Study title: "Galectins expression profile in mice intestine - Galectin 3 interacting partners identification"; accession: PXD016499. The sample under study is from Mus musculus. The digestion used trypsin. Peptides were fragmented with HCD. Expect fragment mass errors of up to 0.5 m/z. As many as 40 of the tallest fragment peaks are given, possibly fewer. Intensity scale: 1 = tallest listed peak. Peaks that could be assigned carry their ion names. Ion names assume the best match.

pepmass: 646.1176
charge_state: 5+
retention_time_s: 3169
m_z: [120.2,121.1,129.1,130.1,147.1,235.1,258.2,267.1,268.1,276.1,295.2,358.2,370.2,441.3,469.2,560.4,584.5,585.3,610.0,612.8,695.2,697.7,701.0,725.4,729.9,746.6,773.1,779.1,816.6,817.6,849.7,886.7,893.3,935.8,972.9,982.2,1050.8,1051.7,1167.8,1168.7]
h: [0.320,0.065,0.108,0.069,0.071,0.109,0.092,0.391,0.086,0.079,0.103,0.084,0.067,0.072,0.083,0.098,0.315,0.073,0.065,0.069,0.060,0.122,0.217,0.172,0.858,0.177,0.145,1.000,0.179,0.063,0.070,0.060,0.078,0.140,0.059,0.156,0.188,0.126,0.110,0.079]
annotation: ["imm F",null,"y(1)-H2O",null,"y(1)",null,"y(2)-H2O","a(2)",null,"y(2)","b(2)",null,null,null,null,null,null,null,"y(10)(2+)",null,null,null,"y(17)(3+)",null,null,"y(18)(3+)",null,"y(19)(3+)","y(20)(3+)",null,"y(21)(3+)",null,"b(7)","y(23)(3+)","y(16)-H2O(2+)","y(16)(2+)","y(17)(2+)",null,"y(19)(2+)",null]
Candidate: FFQEEVIPHHTEWEKAGEVSREVWEK
Match confidence: 0.90
Chemical formula: C148H212N38O44; Precursor error: -0.1 ppm; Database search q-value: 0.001; Taxon: Mus musculus; Precursor neutral mass: 3225.552 Da; Order not shown by the fragments: T11-A16, G17-W24